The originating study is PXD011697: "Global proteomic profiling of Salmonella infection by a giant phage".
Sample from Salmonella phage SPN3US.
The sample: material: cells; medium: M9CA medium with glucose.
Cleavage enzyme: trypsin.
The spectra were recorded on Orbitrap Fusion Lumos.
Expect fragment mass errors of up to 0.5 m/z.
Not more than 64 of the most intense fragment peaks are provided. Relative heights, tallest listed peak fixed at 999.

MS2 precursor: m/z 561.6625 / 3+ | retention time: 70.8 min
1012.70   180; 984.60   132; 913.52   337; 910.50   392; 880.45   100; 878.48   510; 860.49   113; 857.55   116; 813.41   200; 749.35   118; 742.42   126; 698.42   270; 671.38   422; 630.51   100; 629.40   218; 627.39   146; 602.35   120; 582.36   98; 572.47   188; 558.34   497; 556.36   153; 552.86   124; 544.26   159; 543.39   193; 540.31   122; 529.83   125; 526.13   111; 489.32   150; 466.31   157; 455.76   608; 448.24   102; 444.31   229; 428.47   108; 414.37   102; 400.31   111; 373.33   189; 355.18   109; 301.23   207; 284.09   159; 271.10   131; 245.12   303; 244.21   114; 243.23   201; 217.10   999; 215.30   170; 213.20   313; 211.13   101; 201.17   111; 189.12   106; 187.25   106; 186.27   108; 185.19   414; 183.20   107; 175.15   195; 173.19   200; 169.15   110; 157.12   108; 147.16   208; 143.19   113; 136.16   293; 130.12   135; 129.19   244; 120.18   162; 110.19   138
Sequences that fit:
1. RPVLYLGGGVINAPTR - 99%
Modified residues: none | Elemental formula: C76H127N23O20 | Monoisotopic mass: 1681.9628 Da | Intensity explained: 29% | Bonds covered: 11 of 15
Fragment matches: {"a1": 129.19, "imm Y": 136.16, "y1-H2O": 157.12, "y1": 175.15, "y3": 373.33, "b7^2+": 400.31, "y8^2+": 414.37, "y4": 444.31, "b9-H2O^2+ or b4-H2O": 448.24, "b4": 466.31, "y5-H2O": 540.31, "y5": 558.34, "b5": 629.40, "b5 M+1": 630.51, "y6": 671.38, "b6": 742.42, "b9": 913.52, "b10": 1012.70}